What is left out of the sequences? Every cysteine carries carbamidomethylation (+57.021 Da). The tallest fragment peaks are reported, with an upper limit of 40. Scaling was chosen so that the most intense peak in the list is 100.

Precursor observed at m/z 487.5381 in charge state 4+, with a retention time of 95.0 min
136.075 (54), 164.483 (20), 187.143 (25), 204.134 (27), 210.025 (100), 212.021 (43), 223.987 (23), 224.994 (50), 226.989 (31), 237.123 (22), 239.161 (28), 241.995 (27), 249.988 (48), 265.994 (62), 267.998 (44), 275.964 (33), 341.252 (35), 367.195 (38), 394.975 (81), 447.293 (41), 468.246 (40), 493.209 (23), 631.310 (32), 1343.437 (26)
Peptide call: KLVPVKEVPLNVYTYGK 0.90
PTMs: none; Precursor mass error: -0.4 ppm; Intensity explained: 28%; Bond coverage: 6 of 16; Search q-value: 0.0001
Fragment ions:
y2+: 204.13
y3+: 367.20
y4+: 468.25
y5+: 631.31
b3+: 341.25
b8++: 447.29
Y immonium: 136.08

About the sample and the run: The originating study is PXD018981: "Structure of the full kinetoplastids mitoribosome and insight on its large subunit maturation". The study covers Leishmania tarentolae and Trypanosoma cruzi cruzi. Cryo-EM study of mitoribosomes purified from the kinetoplastid parasites Leishmania tarentolae and Trypanosoma cruzi. Proteomics of the purified mitoribosome samples identifies their protein composition. The two species are analysed separately, without a treatment comparison. Protease: trypsin. Spectra were acquired on Q Exactive.